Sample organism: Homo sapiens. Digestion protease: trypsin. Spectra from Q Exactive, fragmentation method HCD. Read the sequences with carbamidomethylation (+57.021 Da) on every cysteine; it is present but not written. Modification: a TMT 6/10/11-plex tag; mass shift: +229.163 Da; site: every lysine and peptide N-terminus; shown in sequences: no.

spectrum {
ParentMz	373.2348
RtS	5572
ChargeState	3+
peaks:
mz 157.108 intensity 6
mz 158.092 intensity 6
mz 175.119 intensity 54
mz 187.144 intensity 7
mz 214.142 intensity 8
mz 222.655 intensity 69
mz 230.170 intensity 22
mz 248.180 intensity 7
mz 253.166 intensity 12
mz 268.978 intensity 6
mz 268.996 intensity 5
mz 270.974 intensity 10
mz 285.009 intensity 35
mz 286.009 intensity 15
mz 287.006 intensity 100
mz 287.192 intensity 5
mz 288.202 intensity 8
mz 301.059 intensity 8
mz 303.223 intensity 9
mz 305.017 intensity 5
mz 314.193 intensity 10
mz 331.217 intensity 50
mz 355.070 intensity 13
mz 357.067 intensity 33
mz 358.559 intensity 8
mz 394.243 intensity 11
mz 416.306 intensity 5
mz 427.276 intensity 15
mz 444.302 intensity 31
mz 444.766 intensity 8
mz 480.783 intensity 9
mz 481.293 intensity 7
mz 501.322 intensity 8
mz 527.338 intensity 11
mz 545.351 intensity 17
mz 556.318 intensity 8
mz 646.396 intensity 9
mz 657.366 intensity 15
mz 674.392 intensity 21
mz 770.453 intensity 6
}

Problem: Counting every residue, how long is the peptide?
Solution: 7 residues in total.

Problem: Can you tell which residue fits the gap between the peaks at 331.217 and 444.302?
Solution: The difference is 113.085, which corresponds to leucine or isoleucine (L/I), residue mass 113.084.

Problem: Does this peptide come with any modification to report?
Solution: No, none to report.

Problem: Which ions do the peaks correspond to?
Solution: 157.11 y_1-18, 158.09 y_1-17, 175.12 y_1, 214.14 y_3-17(2+), 222.66 y_3(2+), 230.17 whole tag, 288.20 y_2, 303.22 a_1, 331.22 b_1, 394.24 y_6(2+), 416.31 a_2, 427.28 y_3-17, 444.30 b_2, 527.34 b_3-18, 545.35 b_3, 556.32 y_4-17, 646.40 a_4, 657.37 y_5-17, 674.39 b_4, 770.45 y_6-17

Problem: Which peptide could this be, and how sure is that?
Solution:
  TLTERLR, 0.99

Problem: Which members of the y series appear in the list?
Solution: y1, y2, y3 and y6.